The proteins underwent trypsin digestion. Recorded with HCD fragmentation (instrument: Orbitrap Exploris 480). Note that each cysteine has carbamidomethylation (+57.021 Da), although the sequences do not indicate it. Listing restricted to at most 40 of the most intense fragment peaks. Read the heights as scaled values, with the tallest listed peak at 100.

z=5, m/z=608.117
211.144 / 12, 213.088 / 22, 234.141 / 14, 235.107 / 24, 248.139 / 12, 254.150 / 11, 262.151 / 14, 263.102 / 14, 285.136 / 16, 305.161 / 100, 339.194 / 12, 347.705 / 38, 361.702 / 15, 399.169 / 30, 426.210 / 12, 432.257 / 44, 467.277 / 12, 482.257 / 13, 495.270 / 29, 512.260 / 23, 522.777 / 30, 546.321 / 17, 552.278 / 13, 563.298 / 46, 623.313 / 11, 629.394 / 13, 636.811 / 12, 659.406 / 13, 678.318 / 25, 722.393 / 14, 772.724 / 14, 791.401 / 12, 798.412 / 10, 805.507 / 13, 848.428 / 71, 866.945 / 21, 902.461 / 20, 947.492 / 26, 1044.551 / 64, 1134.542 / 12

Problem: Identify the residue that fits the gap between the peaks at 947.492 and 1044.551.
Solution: That is a gap of 97.059, so it matches proline (P) (residue mass 97.053).

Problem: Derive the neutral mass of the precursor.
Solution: Neutral mass = 5 × (m/z − 1.00728) = 3035.549 Da.

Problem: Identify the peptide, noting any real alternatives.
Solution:
* PIFHNLPDWLAHLETAHPVGIDMGLSR - 99%

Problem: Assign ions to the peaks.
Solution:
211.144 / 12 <b(2)+>, 213.088 / 22 <int(PD)>, 234.141 / 14 <unknown>, 235.107 / 24 <unknown>, 248.139 / 12 <b(4)++>, 254.150 / 11 <int(PVG)>, 262.151 / 14 <y(2)+>, 263.102 / 14 <unknown>, 285.136 / 16 <int(FH)>, 305.161 / 100 <b(5)++>, 339.194 / 12 <unknown>, 347.705 / 38 <unknown>, 361.702 / 15 <b(6)++>, 399.169 / 30 <int(PDW)>, 426.210 / 12 <unknown>, 432.257 / 44 <y(4)+>, 467.277 / 12 <a(4)+>, 482.257 / 13 <int(PVGID)>, 495.270 / 29 <b(4)+>, 512.260 / 23 <int(IFHN)>, 522.777 / 30 <y(10)++>, 546.321 / 17 <unknown>, 552.278 / 13 <b(9)-NH3++>, 563.298 / 46 <y(5)+>, 623.313 / 11 <unknown>, 629.394 / 13 <unknown>, 636.811 / 12 <unknown>, 659.406 / 13 <unknown>, 678.318 / 25 <y(6)+>, 722.393 / 14 <b(6)+>, 772.724 / 14 <unknown>, 791.401 / 12 <y(7)+>, 798.412 / 10 <y(15)++>, 805.507 / 13 <unknown>, 848.428 / 71 <y(8)+>, 866.945 / 21 <y(16)++>, 902.461 / 20 <y(17)++>, 947.492 / 26 <y(9)+>, 1044.551 / 64 <y(10)+>, 1134.542 / 12 <unknown>